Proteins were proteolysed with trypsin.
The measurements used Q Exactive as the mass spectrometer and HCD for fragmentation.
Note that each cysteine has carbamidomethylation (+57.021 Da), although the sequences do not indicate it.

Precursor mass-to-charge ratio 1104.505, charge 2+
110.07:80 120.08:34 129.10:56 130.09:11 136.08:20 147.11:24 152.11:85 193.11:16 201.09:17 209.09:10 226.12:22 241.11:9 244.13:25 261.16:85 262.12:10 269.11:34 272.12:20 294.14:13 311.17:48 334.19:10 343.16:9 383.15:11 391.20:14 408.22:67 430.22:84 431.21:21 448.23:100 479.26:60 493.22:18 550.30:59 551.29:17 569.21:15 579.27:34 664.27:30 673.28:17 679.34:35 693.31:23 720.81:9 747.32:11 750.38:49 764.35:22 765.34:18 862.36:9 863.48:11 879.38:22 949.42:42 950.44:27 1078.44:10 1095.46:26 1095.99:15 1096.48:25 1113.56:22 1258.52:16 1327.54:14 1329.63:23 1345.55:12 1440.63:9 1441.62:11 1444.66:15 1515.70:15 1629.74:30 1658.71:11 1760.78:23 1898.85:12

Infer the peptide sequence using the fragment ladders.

Precursor at m/z 1104.505 and 2+, hence neutral mass 2206.995 Da.

Take water plus a proton (19.018) as the start and read the y series from the C-terminus:
y1 147.11: +128.09 = K
y2 261.16: +114.05 = N
y3 408.22: +147.06 = F
y4 479.26: +71.04 = A
y5 550.30: +71.04 = A
y6 679.34: +129.04 = E
y7 750.38: +71.04 = A
y? 1113.56: +363.18 = a gap of unknown composition
y? 1329.63: +216.07 = a gap that fits D + T, or E + S (order open)
y? 1444.66: +115.03 = D
y? 1515.70: +71.04 = A
y? 1629.74: +114.04 = N
y? 1760.78: +131.04 = M
From the end of the y ladder to the whole peptide (MH+): 447.22 = a gap of unknown composition

The b ions, taken from the N-terminus, build up from a proton (1.007):
b? 311.17: +310.16 = a gap of unknown composition
b? 448.23: +137.06 = H
b? 579.27: +131.04 = M
b? 693.31: +114.04 = N
b? 764.35: +71.04 = A
b? 879.38: +115.03 = D
b? 1095.46: +216.08 = a gap that fits D + T, or E + S (order open)
b? 1258.52: +163.06 = Y
b? 1345.55: +87.03 = S
b? 1658.71: +313.16 = a gap of unknown composition

Joining the ladders at b 1345.55 and y 750.38: 113.08 = L/I

Together the steps give (310.16 Da)HMNAD(216.08 Da)YSLAEAAFNK, with each open stretch written as its mass. Mass does not tell L from I, so L stands for either.

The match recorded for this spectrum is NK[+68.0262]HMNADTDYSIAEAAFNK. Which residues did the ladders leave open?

NK[+68.0262] weighs 310.164, for the gap of 310.16.
TD weighs 216.075, for the gap of 216.08.
The whole peptide comes to 2206.995 Da, against 2206.995 measured.

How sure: confident
Identified fragments:
imm(H)	110.07
imm(F)	120.08
y1-H2O	129.10
y1-NH3	130.09
imm(Y)	136.08
y1	147.11
internal AE	201.09
internal HM-CO	241.11
y2-NH3	244.13
y2	261.16
internal FN	262.12
internal HM	269.11
internal AEA	272.12
b2-NH3	294.14
b2	311.17
internal K[+68.0262]H	334.19
internal AEAA	343.16
internal HMN	383.15
y3-NH3	391.20
y3	408.22
b3-H2O	430.22
b3	448.23
y4	479.26
y5	550.30
b4	579.27
b11-H2O^2+	664.27
b11^2+	673.28
y6	679.34
b5	693.31
b12-H2O^2+	720.81
b6-NH3	747.32
y7	750.38
b6	764.35
b13^2+	765.34
b7-NH3	862.36
b7	879.38
y17^2+	949.42
b9	1095.46
precursor-NH3^2+	1095.99
y10	1113.56
b10	1258.52
b11-H2O	1327.54
y12	1329.63
b11	1345.55
b12-H2O	1440.63
b12-NH3	1441.62
y13	1444.66
y14	1515.70
y15	1629.74
b14	1658.71
y16	1760.78